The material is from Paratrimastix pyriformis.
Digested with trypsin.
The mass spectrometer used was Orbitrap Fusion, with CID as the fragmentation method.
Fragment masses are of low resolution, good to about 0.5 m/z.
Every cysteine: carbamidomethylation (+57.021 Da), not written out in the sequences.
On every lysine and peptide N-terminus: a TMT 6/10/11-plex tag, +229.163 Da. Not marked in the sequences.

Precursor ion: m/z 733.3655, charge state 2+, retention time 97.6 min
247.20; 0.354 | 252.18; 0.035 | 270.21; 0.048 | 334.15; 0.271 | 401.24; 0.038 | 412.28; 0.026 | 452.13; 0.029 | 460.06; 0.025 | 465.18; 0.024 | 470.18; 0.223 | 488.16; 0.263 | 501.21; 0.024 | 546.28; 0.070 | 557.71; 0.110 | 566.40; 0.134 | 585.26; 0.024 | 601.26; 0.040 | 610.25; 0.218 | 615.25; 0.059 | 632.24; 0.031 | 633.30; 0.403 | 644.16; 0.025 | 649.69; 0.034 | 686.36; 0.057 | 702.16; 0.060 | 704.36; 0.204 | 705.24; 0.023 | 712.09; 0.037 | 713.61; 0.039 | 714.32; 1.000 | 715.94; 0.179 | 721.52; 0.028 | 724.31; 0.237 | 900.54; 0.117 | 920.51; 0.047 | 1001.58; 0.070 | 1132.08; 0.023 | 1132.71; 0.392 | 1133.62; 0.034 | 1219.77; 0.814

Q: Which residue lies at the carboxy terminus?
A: Methionine (M).

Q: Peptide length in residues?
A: 13 residues in total.

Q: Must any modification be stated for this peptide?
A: No modification to report.

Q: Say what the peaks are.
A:
- b6-H2O, 714.32
- b11, 1219.77
- b5, 633.30
- b10, 1132.71
- y2, 247.20
- y3, 334.15
- parent-H2O++, 724.31
- a6, 704.36
- y5, 566.40
- b8, 900.54
- b4, 546.28
- b9, 1001.58
- b5-H2O, 615.25
- y9, 920.51
- b10 M+1, 1133.62
- y4, 465.18

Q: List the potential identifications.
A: ASSASVPATMSPM, 99%

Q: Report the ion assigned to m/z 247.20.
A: m/z 247.20 is due to y2, that is, the last 2 residues (PM), charge 1+.

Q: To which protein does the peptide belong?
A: Tenascin (PAPYR_951, A0ABQ8UT77), residues 3528 to 3540.

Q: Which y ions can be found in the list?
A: y2, y3, y4, y5 and y9.

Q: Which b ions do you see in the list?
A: b4, b5, b8, b9, b10 and b11.